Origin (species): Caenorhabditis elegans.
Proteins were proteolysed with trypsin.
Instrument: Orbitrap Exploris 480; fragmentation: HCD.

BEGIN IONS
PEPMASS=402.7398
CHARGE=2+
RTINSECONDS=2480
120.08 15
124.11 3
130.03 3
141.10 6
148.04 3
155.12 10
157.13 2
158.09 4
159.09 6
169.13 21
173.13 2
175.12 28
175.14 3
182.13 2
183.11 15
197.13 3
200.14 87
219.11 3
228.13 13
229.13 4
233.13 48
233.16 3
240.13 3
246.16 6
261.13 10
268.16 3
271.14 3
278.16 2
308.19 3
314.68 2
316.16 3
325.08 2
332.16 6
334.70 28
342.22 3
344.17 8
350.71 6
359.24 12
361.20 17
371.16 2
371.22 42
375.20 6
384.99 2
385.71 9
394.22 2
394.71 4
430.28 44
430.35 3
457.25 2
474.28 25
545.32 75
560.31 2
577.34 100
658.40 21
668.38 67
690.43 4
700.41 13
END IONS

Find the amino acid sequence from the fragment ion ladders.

The uncharged mass of the precursor at m/z 402.7398 (2+) is 803.465 Da.

y ions: C-terminus first, starting mass water plus a proton (19.018):
y1 175.12: +156.10 = R
y2 246.16: +71.04 = A
y3 359.24: +113.08 = L/I
y4 430.28: +71.04 = A
y5 577.34: +147.06 = F
y6 690.43: +113.09 = L/I
Gap between the last y ion and the whole peptide (MH+): 114.04 = N

b-ion series, N-terminus onward, starting at 1.007 (a proton):
b2 228.13: +227.12 = a gap consistent with A + R, or L/I + N, or Q + V
b3 375.20: +147.07 = F

The peptide comes out as NLFALAR, calculated mass 803.465 Da. The masses do not tell L from I, so that choice is not read from the ladders.

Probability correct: 99%
Fragment annotation: 577.34 y5+; 200.14 a2+; 430.28 y4+; 175.12 y1+; 120.08 imm F; 228.13 b2+; 359.24 y3+; 375.20 b3+; 246.16 y2+; 229.13 y2-NH3+; 690.43 y6+; 158.09 y1-NH3+; 342.22 y3-NH3+; 219.11 internal-FA; 560.31 y5-NH3+; 394.22 prec-NH3++